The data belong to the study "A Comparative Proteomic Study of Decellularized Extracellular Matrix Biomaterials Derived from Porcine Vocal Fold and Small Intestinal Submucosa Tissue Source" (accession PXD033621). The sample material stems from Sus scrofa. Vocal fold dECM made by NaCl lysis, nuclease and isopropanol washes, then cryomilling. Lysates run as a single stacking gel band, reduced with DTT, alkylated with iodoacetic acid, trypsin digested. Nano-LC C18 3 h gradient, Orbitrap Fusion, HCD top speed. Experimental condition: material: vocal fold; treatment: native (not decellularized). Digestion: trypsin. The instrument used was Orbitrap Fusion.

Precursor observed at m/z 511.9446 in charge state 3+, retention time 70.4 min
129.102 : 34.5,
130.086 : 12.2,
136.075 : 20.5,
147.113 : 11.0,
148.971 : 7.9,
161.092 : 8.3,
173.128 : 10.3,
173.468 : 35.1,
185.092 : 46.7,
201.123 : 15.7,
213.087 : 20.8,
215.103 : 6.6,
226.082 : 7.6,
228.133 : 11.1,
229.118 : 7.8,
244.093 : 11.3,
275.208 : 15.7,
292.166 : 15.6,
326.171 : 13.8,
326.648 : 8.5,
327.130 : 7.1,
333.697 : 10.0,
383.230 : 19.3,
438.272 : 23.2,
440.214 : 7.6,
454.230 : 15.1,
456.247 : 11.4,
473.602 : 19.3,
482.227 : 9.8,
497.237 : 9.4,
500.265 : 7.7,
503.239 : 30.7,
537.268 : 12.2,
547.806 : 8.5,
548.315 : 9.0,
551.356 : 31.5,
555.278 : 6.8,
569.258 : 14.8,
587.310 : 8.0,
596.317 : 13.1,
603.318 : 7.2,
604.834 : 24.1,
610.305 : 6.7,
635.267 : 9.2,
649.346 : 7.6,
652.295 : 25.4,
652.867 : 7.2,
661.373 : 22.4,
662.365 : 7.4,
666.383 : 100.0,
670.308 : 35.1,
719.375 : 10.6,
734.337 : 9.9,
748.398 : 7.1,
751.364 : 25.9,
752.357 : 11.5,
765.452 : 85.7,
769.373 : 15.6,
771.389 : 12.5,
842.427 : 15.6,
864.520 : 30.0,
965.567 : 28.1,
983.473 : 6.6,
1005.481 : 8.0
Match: DPLNETVVDLYKK (prob. 95%)
Mods: none
Calculated mass: 1532.8086 Da
Explained intensity: 74%
Backbone bonds with an ion: 12 of 12
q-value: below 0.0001
Interpreted peaks: 147.113 = y1, 275.208 = y2, 438.272 = y3, 551.356 = y4, 666.383 = y5, 333.697 = y5++, 765.452 = y6, 383.230 = y6++, 864.520 = y7, 965.567 = y8, 547.806 = y9++, 604.834 = y10++, 661.373 = y11++, 473.602 = y12+++, 213.087 = b2, 326.171 = b3, 440.214 = b4, 569.258 = b5, 670.308 = b6, 769.373 = b7, 983.473 = b9, 129.102 = y1-H2O, 130.086 = y1-NH3, 596.317 = y10-NH3++, 652.295 = b6-H2O, 751.364 = b7-H2O, 185.092 = a2, 173.128 = internal TV-CO, 201.123 = internal TV, 215.103 = internal VD, 226.082 = internal NE-H2O, 228.133 = internal LN, 229.118 = internal DL, 244.093 = internal NE, 292.166 = internal YK, 454.230 = internal PLNE, 555.278 = internal PLNET, 136.075 = immonium Y